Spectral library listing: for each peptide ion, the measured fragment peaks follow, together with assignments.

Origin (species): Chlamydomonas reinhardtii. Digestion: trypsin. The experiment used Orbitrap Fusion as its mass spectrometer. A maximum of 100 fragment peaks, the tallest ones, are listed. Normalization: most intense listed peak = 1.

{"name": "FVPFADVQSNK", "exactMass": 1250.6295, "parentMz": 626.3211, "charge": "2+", "mz": [120.08, 129.10, 192.98, 217.13, 219.15, 245.13, 348.19, 431.19, 503.25, 575.31, 690.33, 761.38, 908.44, 1005.50], "ab": [0.67, 0.27, 0.08, 0.74, 0.88, 0.36, 0.15, 0.09, 0.32, 0.10, 0.29, 1.00, 0.75, 0.41], "label": ["Imm-F", "y1-18", "", "int PF-28", "a2", "int PF", "y3", "int PFAD", "y9^2", "y5", "y6", "y7", "y8", "y9"]}
How sure: 0.99